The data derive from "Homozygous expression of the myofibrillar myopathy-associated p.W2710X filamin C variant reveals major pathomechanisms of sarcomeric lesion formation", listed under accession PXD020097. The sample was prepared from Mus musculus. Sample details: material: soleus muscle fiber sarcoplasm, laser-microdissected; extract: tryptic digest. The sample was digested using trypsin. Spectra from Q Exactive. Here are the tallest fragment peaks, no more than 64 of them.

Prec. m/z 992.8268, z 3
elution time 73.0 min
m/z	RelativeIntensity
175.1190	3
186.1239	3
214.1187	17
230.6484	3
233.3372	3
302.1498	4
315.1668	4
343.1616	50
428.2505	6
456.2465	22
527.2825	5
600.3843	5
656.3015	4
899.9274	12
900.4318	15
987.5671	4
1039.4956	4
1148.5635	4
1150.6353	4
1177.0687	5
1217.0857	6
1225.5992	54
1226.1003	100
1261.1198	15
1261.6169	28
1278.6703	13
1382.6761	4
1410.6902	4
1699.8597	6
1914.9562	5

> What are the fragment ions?
175.12 y1 +R, 600.38 y5, 1278.67 y10, 1914.96 y15, 1148.56 y18++ +FAY, 1177.07 y19++ +G, 1225.60 y20++ +P, 1261.12 y21++ +A, 1410.69 y24++ +GEI, 214.12 b2 +(cam)-VG, 343.16 b3 +E, 456.25 b4 +I, 527.28 b5 +A, 1217.09 y20-NH3++, 186.12 a2, 315.17 a3, 428.25 a4, 302.15 internal PGF, 1226.10 y20++ iso1, 1261.62 y21++ iso1

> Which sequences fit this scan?
(cam)-VGEIAPGFAYSEYEKEYEKEQALIR (confidence 90%)